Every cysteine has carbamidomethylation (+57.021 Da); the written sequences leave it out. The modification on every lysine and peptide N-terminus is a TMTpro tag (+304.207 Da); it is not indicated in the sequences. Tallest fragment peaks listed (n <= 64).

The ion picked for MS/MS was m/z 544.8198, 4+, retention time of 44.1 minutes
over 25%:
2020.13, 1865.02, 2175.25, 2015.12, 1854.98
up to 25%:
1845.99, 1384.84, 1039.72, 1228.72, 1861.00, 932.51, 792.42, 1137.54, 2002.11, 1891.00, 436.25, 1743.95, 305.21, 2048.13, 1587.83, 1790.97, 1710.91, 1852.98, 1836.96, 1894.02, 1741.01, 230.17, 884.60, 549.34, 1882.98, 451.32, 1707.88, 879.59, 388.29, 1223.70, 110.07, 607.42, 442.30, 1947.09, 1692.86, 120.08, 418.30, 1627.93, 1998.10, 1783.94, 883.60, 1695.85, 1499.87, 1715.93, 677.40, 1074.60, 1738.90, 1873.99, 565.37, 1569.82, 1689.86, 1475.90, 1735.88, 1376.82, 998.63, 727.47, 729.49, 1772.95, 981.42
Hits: {"MLQDTEDKRK": "99%"}
Modifications: only the fixed ones | Precursor mass error: -0.1 ppm | Cleavages seen: 7 of 9 | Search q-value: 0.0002 | Observed mass: 2175.250 Da | Order not fixed by the main ion series: T5-D7
Assignments:
whole tag: 305.21
b1: 436.25
y1: 451.32
b2: 549.34
y2: 607.42
b3: 677.40
b4: 792.42
y3: 1039.72
b7: 1137.54
y6: 1384.84
y7: 1499.87
y8: 1627.93
y9: 1741.01

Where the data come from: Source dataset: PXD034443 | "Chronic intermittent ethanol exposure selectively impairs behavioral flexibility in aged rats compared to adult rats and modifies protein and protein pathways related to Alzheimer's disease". Organism(s): Rattus norvegicus. Sample conditions: material: hippocampus; time: young adult (8 weeks old at start); tmt mix: ethanol gavage and water gavage rats; fraction: 8. Peptides were generated by digestion with trypsin. Instrument = Q Exactive HF.